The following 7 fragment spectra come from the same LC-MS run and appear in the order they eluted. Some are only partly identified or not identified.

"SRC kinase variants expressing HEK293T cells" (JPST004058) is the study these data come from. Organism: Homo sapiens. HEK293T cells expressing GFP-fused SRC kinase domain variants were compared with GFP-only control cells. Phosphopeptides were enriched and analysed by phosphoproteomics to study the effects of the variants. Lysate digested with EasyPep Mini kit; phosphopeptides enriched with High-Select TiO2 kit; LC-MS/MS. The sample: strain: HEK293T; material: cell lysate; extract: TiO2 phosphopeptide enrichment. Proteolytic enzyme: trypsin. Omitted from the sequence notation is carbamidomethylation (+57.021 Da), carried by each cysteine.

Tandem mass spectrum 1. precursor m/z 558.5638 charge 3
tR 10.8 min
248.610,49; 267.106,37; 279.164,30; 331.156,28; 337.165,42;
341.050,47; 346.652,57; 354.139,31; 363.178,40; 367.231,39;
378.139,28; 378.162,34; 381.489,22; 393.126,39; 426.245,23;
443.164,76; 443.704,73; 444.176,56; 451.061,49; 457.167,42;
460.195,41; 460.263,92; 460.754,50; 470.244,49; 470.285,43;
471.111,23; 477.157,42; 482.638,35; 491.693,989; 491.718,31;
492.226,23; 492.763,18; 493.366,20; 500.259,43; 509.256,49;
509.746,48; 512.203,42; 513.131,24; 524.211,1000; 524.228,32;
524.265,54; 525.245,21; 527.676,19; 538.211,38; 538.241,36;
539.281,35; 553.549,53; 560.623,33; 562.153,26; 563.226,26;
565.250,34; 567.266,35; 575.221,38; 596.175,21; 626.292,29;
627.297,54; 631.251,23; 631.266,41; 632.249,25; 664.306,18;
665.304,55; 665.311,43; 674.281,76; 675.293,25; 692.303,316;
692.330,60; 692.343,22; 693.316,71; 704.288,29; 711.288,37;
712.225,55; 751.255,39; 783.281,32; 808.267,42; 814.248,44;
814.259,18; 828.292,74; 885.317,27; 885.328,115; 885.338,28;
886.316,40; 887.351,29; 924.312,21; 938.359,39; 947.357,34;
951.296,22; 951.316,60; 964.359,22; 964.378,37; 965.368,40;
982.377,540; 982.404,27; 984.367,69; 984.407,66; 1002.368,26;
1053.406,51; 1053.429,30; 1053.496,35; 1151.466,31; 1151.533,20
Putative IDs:
1. HEEQPAPGY[+79.9663]DTHGR	0.99
Theoretical neutral mass: 1672.6631 Da
Mass error: +3.9 ppm
Protein match: Tight junction protein 1 (TJP1, Q07157)
Measured neutral mass: 1672.670 Da
Peak labels:
m/z 470.244: y4
m/z 828.292: y6 +Y[+79.9663]D
m/z 885.328: y7 +G
m/z 443.164: y7²⁺
m/z 982.377: y8 +P
m/z 491.693: y8²⁺
m/z 1053.406: y9 +A
m/z 704.288: y12²⁺ +EQP
m/z 267.106: b2 +HE
m/z 524.211: b4 +EQ
m/z 692.303: b6 +PA
m/z 346.652: b6²⁺
m/z 567.266: y5-H2O
m/z 964.359: y8-H2O
m/z 965.368: y8-NH3
m/z 631.251: y11-NH3²⁺
m/z 378.139: b3-H2O
m/z 674.281: b6-H2O
m/z 664.306: a6
m/z 354.139: int(DTH)

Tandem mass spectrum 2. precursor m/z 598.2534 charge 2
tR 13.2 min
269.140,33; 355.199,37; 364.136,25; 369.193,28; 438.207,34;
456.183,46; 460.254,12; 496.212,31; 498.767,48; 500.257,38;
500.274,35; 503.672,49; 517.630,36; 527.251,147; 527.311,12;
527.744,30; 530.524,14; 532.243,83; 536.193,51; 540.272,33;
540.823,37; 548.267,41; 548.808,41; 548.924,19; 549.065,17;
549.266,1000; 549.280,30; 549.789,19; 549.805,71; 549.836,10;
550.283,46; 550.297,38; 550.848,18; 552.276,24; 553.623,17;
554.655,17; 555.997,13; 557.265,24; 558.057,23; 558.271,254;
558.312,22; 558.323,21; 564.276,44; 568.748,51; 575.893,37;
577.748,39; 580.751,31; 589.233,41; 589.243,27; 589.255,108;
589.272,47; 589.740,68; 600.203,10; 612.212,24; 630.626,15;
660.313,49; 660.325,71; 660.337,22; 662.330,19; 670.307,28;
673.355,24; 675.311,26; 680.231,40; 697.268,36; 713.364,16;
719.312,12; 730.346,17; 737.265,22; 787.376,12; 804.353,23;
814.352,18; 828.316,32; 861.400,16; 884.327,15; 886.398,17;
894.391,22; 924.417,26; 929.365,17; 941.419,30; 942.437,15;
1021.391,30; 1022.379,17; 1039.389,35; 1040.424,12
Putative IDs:
1. [-17.0265]-QRTS[+79.9663]GSGFHR	0.90
Theoretical neutral mass: 1194.4931 Da
Mass error: -0.7 ppm
Protein match: Pre-mRNA-splicing regulator WTAP (WTAP, Q15007)
Measured neutral mass: 1194.492 Da
Peak labels:
m/z 660.325: y6
m/z 369.193: b3 +[-17.0265]-QRT
m/z 536.193: b4 +S[+79.9663]
m/z 680.231: b6 +GS
m/z 737.265: b7 +G
m/z 884.327: b8 +F
m/z 1021.391: b9 +H
m/z 456.183: y8-NH3²⁺
m/z 438.207: b4-H3PO4
m/z 549.266: p-H3PO4²⁺
m/z 589.243: p-H2O²⁺
m/z 589.740: p-NH3²⁺

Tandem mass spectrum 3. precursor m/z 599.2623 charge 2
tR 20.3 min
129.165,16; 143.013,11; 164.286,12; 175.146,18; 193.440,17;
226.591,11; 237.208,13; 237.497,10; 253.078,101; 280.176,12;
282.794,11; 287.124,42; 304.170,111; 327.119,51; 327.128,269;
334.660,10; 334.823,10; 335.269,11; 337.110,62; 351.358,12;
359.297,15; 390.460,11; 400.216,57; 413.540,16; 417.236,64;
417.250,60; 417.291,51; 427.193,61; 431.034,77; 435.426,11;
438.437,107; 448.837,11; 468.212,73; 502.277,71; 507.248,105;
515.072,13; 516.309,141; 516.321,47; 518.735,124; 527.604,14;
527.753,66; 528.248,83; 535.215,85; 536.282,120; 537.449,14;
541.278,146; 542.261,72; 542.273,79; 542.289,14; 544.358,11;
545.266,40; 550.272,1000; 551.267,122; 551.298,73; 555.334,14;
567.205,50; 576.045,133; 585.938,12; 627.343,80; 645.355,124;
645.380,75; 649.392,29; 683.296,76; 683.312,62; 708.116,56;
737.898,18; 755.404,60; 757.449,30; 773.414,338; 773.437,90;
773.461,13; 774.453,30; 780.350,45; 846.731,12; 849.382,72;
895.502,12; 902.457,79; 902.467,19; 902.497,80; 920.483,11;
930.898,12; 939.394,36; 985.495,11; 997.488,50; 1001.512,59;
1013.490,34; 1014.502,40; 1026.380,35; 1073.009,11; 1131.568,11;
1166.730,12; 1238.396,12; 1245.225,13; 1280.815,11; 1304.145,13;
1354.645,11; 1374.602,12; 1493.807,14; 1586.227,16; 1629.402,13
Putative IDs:
1. S[+79.9663]QEQEVLER	0.99
Theoretical neutral mass: 1196.5074 Da
Mass error: +2.2 ppm
Protein match: Apoptotic chromatin condensation inducer in the nucleus (ACIN1, Q9UKV3)
Measured neutral mass: 1196.510 Da
Peak labels:
m/z 516.309: y4
m/z 645.355: y5 +E
m/z 773.414: y6 +Q
m/z 902.457: y7 +E
m/z 400.216: y3-NH3
m/z 627.343: y5-H2O
m/z 755.404: y6-H2O
m/z 1013.490: y8-NH3
m/z 507.248: y8-NH3²⁺
m/z 327.128: b3-H3PO4
m/z 683.296: b6-H3PO4
m/z 550.272: p-H3PO4²⁺
m/z 1014.502: y8-NH3 M+1

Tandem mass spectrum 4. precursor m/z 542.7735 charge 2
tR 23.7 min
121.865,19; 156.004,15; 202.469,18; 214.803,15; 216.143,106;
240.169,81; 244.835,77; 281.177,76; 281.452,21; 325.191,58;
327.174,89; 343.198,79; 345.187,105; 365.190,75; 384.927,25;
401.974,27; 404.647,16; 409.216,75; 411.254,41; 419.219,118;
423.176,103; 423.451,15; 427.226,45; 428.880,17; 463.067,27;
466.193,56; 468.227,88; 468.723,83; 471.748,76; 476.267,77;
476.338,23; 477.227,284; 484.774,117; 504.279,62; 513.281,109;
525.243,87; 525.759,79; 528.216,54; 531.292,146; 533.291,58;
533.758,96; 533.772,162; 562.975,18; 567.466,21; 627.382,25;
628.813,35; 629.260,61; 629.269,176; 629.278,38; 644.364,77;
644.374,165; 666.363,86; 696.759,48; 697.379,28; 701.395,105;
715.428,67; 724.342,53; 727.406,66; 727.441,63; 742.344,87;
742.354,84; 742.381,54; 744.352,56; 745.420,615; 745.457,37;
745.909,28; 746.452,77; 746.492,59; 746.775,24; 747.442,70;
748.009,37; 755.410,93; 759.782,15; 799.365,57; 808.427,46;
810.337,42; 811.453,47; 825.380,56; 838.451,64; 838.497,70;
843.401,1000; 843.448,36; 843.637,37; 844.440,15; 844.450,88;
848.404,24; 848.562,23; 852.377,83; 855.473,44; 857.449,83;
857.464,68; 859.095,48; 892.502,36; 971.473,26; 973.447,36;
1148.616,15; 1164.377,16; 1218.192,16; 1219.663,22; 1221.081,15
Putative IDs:
1. IQTLTSS[+79.9663]VR	0.70
2. IQTLTS[+79.9663]SVR	0.25
Positional isomers that this scan does not fully resolve.
Protein match: NADPH--cytochrome P450 reductase (POR, P16435)
Measured neutral mass: 1083.532 Da
Peak labels, taking the likeliest candidate:
m/z 528.216: y4
m/z 629.269: y5 +T
m/z 742.354: y6 +L
m/z 843.401: y7 +T
m/z 343.198: b3 +IQT
m/z 644.364: b6 +LTS
m/z 423.176: y3-H2O
m/z 531.292: y5-H3PO4
m/z 644.374: y6-H3PO4
m/z 724.342: y6-H2O
m/z 745.420: y7-H3PO4
m/z 477.227: y8-H2O²⁺
m/z 325.191: b3-H2O
m/z 533.772: p-H2O²⁺

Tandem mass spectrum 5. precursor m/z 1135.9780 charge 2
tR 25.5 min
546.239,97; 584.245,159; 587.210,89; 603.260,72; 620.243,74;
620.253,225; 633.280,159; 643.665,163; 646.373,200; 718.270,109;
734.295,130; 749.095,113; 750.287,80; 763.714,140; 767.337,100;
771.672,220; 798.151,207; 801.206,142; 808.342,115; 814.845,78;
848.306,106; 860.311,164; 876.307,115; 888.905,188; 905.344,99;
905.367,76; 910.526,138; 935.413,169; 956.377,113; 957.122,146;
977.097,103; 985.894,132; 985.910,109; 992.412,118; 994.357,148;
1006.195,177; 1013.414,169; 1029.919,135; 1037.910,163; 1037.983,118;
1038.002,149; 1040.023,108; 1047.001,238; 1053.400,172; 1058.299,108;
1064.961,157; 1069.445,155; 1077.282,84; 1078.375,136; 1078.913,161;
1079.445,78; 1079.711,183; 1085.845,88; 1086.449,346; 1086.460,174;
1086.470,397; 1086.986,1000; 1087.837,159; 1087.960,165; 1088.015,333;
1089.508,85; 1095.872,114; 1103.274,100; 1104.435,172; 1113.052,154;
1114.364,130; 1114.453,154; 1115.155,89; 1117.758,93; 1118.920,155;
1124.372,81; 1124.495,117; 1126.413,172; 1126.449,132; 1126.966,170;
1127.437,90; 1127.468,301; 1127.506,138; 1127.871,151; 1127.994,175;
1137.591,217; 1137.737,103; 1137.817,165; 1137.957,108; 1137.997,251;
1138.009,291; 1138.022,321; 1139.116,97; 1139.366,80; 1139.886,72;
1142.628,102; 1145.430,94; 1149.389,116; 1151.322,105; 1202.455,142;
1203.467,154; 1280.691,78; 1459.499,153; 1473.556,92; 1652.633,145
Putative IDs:
1. S[+79.9663]FSASQSTDREGAS[+79.9663]PVTEVR	0.25
2. SFS[+79.9663]ASQSTDREGAS[+79.9663]PVTEVR	0.15
3. SFSASQS[+79.9663]TDREGAS[+79.9663]PVTEVR	0.05
Positional isomers that this scan does not fully resolve.
Measured neutral mass: 2269.941 Da
Peak labels, taking the likeliest candidate:
m/z 1124.495: y10
m/z 935.413: y17²⁺
m/z 876.307: b8
m/z 1473.556: b14-H3PO4
m/z 1086.986: p-H3PO4²⁺
m/z 1126.966: p-H2O²⁺
m/z 1127.468: p-NH3²⁺

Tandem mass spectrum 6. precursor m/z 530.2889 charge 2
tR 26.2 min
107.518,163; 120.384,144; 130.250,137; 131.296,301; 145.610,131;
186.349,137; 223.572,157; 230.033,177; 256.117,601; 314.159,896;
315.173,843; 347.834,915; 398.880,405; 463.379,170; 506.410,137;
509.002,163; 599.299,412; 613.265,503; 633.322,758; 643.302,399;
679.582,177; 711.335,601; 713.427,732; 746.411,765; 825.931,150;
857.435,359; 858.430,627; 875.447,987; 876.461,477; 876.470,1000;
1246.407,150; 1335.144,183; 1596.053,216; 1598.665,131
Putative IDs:
1. ALELDGQSVK	0.90
Theoretical neutral mass: 1058.5608 Da
Mass error: +2.3 ppm
Protein match: E3 ubiquitin-protein ligase CHIP (STUB1, Q9UNE7)
Measured neutral mass: 1058.563 Da
Peak labels:
m/z 633.322: y6
m/z 746.411: y7 +L
m/z 875.447: y8 +E
m/z 599.299: b6
m/z 857.435: y8-H2O
m/z 858.430: y8-NH3

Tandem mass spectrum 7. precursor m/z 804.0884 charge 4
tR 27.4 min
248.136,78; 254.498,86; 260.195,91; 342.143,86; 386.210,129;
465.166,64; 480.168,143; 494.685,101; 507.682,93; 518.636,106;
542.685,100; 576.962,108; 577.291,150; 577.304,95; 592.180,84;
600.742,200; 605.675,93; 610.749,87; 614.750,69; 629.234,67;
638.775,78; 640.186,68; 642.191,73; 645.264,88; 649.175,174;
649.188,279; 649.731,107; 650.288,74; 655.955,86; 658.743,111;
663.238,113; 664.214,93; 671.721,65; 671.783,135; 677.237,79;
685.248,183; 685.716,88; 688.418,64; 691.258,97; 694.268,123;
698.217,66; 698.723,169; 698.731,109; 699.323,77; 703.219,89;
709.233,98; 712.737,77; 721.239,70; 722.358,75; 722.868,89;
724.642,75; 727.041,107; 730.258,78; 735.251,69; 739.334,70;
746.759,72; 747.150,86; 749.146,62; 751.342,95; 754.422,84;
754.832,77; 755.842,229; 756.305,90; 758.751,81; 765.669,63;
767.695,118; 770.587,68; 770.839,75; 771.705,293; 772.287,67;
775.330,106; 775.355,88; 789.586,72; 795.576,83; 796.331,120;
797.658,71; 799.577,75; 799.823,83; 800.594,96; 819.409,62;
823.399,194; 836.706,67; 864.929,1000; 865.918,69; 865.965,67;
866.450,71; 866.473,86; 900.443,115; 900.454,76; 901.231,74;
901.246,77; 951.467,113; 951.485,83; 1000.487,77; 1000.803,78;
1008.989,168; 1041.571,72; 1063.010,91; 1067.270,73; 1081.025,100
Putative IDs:
1. S[+79.9663]HMSGS[+79.9663]PGPGGSNTAPSTPVIGGSDKPGMEEK	0.30
2. SHMS[+79.9663]GS[+79.9663]PGPGGSNTAPSTPVIGGSDKPGMEEK	0.15
3. S[+79.9663]HMS[+79.9663]GSPGPGGSNTAPSTPVIGGSDKPGMEEK	0.10
Positional isomers that this scan does not fully resolve.
Measured neutral mass: 3212.324 Da
Peak labels, taking the likeliest candidate:
m/z 722.358: y14²⁺
m/z 864.929: y17²⁺ +PST
m/z 576.962: y17³⁺
m/z 900.443: y18²⁺ +A
m/z 771.705: y24³⁺
m/z 747.150: b6
m/z 901.231: b8 +PG
m/z 649.175: b6-H3PO4
m/z 507.682: b11-H3PO4²⁺
m/z 658.743: b14-H3PO4²⁺
m/z 698.723: b14-H2O²⁺
m/z 694.268: b15-H3PO4²⁺
m/z 799.577: p-H2O⁴⁺
m/z 799.823: p-NH3⁴⁺